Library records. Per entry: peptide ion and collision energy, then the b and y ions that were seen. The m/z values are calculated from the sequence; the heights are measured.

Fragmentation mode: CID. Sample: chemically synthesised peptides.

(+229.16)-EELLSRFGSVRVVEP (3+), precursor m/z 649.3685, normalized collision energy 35
> 359.213 3 "b1"
> 479.282 6 "b6(2+)"
> 488.255 9 "b2"
> 552.816 2 "b7(2+)"
> 573.325 4 "y10(2+)"
> 581.327 1 "b8(2+)"
> 599.351 3 "y5"
> 616.841 100 "y11(2+)"
> 624.843 4 "b9(2+)"
> 673.383 2 "y12(2+)"
> 674.377 2 "b10(2+)"
> 714.424 8 "b4"
> 729.925 19 "y13(2+)"
> 752.428 2 "b11(2+)"
> 785.452 4 "y7"
> 794.446 14 "y14(2+)"
> 801.456 4 "b5"
> 842.473 14 "y8"
> 916.017 2 "b14(2+)"
> 989.541 7 "y9"

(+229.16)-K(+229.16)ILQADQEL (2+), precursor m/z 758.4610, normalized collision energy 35
> 471.331 10 "b4(2+)"
> 506.850 7 "b5(2+)"
> 564.363 100 "b6(2+)"
> 587.428 5 "b1"
> 628.392 32 "b7(2+)"
> 692.914 83 "b8(2+)"
> 700.512 5 "b2"
> 703.326 2 "y6"
> 813.596 6 "b3"
> 929.494 1 "y8"
> 941.655 6 "b4"
> 1012.692 3 "b5"
> 1127.719 5 "b6"
> 1255.777 2 "b7"

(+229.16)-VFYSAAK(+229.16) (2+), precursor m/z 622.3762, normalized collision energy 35
> 329.239 45 "b1"
> 376.276 23 "y1"
> 447.313 24 "y2"
> 458.260 1 "y6(2+)"
> 476.307 44 "b2"
> 518.350 23 "y3"
> 605.382 51 "y4"
> 639.370 24 "b3"
> 726.402 16 "b4"
> 768.445 54 "y5"
> 797.440 15 "b5"
> 868.477 15 "b6"
> 915.514 100 "y6"

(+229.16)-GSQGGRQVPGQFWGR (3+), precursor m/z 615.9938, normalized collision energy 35
> 175.119 2 "y1"
> 232.140 3 "y2"
> 283.148 5 "y4(2+)"
> 287.192 3 "b1"
> 374.224 8 "b2"
> 375.688 2 "y6(2+)"
> 386.717 56 "b6(2+)"
> 418.220 6 "y3"
> 424.214 18 "y7(2+)"
> 450.746 30 "b7(2+)"
> 473.748 5 "y8(2+)"
> 500.280 44 "b8(2+)"
> 502.282 15 "b3"
> 537.778 3 "y9(2+)"
> 548.807 8 "b9(2+)"
> 559.304 18 "b4"
> 565.288 15 "y4"
> 577.317 14 "b10(2+)"
> 641.347 61 "b11(2+)"
> 644.339 3 "y11(2+)"
> 672.850 8 "y12(2+)"
> 693.347 8 "y5"
> 714.881 44 "b12(2+)"
> 736.879 11 "y13(2+)"
> 750.368 12 "y6"
> 772.426 11 "b6"
> 780.395 6 "y14(2+)"
> 807.921 30 "b13(2+)"
> 836.431 70 "b14(2+)"
> 847.421 100 "y7"
> 946.489 12 "y8"
> 999.553 5 "b8"
> 1074.548 20 "y9"

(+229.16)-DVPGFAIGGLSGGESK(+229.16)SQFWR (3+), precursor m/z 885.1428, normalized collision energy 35
> 345.197 28 "b1"
> 361.198 1 "y2"
> 444.266 23 "b2"
> 508.267 3 "y3"
> 541.318 2 "b3"
> 584.327 12 "y7(2+)"
> 598.340 6 "b4"
> 636.325 2 "y4"
> 677.359 2 "y9(2+)"
> 705.870 5 "y10(2+)"
> 723.357 5 "y5"
> 745.408 10 "b5"
> 749.386 6 "y11(2+)"
> 805.928 3 "y12(2+)"
> 816.445 19 "b6"
> 834.439 7 "y13(2+)"
> 919.492 3 "y15(2+)"
> 929.529 7 "b7"
> 955.010 3 "y16(2+)"
> 966.036 3 "b16(2+)"
> 986.551 4 "b8"
> 1009.552 3 "b17(2+)"
> 1028.544 5 "y17(2+)"
> 1043.572 8 "b9"
> 1057.055 3 "y18(2+)"
> 1073.581 7 "b18(2+)"
> 1080.615 1 "y6"
> 1105.581 100 "y19(2+)"
> 1147.115 8 "b19(2+)"
> 1155.116 26 "y20(2+)"
> 1156.656 16 "b10"
> 1167.647 5 "y7"
> 1240.155 8 "b20(2+)"
> 1243.688 2 "b11"
> 1296.690 1 "y8"
> 1353.711 2 "y9"
> 1410.733 4 "y10"
> 1486.774 4 "b14"
> 1497.765 6 "y11"
> 1610.849 1 "y12"
> 1667.870 1 "y13"
> 1724.892 4 "y14"

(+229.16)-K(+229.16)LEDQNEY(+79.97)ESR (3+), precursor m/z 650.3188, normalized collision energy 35
> 262.151 16 "y2"
> 294.218 4 "b1(2+)"
> 350.760 6 "b2(2+)"
> 391.194 1 "y3"
> 415.281 22 "b3(2+)"
> 472.794 100 "b4(2+)"
> 503.187 1 "y7(2+)"
> 536.824 17 "b5(2+)"
> 560.701 2 "y8(2+)"
> 587.428 6 "b1"
> 593.845 17 "b6(2+)"
> 625.222 29 "y9(2+)"
> 634.223 8 "y4"
> 658.367 13 "b7(2+)"
> 700.512 1 "b2"
> 763.266 4 "y5"
> 779.881 11 "b8(2+)"
> 829.555 3 "b3"
> 844.403 48 "b9(2+)"
> 877.309 5 "y6"
> 887.919 19 "b10(2+)"
> 944.582 5 "b4"
> 1005.367 2 "y7"
> 1072.640 2 "b5"
> 1120.394 5 "y8"
> 1249.437 1 "y9"
> 1362.521 1 "y10"

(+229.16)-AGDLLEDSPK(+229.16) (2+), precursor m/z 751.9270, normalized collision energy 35
> 301.207 3 "b1"
> 358.229 3 "b2"
> 376.276 28 "y1"
> 473.256 73 "b3"
> 560.361 80 "y3"
> 586.340 11 "b4"
> 675.387 12 "y4"
> 699.424 12 "b5"
> 804.430 10 "y5"
> 828.466 13 "b6"
> 917.514 7 "y6"
> 943.493 100 "b7"
> 1030.525 49 "b8"
> 1127.578 2 "b9"
> 1145.625 3 "y8"
> 1202.647 5 "y9"

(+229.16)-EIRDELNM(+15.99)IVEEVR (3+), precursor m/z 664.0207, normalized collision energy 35
> 274.187 73 "y2"
> 372.716 18 "y6(2+)"
> 403.230 9 "y3"
> 436.737 9 "b5(2+)"
> 550.301 9 "b7(2+)"
> 623.819 9 "b8(2+)"
> 624.319 9 "y10(2+)"
> 631.341 18 "y5"
> 680.361 18 "b9(2+)"
> 729.895 18 "b10(2+)"
> 744.425 9 "y6"
> 794.416 27 "b11(2+)"
> 816.425 9 "y13(2+)"
> 858.937 100 "b12(2+)"
> 908.472 18 "b13(2+)"

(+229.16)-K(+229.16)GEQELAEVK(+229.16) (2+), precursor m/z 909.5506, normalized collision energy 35
> 376.276 52 "y1"
> 475.344 54 "y2"
> 515.800 7 "b5(2+)"
> 572.342 6 "b6(2+)"
> 587.428 40 "b1"
> 604.387 25 "y3"
> 607.861 9 "b7(2+)"
> 616.340 2 "y9(2+)"
> 644.450 9 "b2"
> 672.382 44 "b8(2+)"
> 675.424 27 "y4"
> 721.916 19 "b9(2+)"
> 773.492 34 "b3"
> 788.508 36 "y5"
> 901.551 18 "b4"
> 917.551 6 "y6"
> 1030.593 42 "b5"
> 1045.609 22 "y7"
> 1143.677 35 "b6"
> 1174.652 6 "y8"
> 1214.714 40 "b7"
> 1231.673 72 "y9"
> 1343.757 100 "b8"
> 1442.826 63 "b9"

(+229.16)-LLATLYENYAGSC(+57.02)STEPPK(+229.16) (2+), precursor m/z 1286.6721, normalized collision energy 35
> 376.276 18 "y1"
> 456.338 11 "b2"
> 473.328 10 "y2"
> 527.375 11 "b3"
> 570.381 100 "y3"
> 628.423 14 "b4"
> 699.424 6 "y4"
> 713.348 2 "y11(2+)"
> 741.507 20 "b5"
> 800.472 3 "y5"
> 887.504 7 "y6"
> 904.570 20 "b6"
> 916.422 3 "y14(2+)"
> 1033.613 28 "b7"
> 1047.534 8 "y7"
> 1134.566 8 "y8"
> 1147.656 20 "b8"
> 1191.588 26 "y9"
> 1262.625 21 "y10"
> 1310.719 21 "b9"
> 1381.756 29 "b10"
> 1425.688 10 "y11"
> 1438.778 9 "b11"
> 1525.810 6 "b12"
> 1539.731 16 "y12"
> 1668.774 14 "y13"
> 1685.841 5 "b13"
> 1772.873 3 "b14"
> 1831.837 17 "y14"
> 1873.920 6 "b15"
> 1944.921 5 "y15"

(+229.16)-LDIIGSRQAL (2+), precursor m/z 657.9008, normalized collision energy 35
> 343.254 11 "b1"
> 458.281 99 "b2"
> 487.299 3 "y4"
> 492.806 32 "b7(2+)"
> 556.835 19 "b8(2+)"
> 571.365 27 "b3"
> 574.331 6 "y5"
> 592.353 28 "b9(2+)"
> 631.352 22 "y6"
> 684.449 37 "b4"
> 741.471 13 "b5"
> 744.436 26 "y7"
> 828.503 10 "b6"
> 857.520 100 "y8"
> 972.547 31 "y9"
> 984.604 4 "b7"

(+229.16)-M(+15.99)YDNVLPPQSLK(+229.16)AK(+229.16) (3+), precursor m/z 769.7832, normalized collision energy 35
> 655.296 10 "b3"
> 663.929 100 "y8(2+)"
> 720.471 15 "y9(2+)"
> 804.571 10 "y3"
> 827.027 15 "y11(2+)"
> 868.407 10 "b5"
> 917.655 15 "y4"
> 966.537 5 "b13(2+)"
> 981.491 25 "b6"
> 1326.851 10 "y8"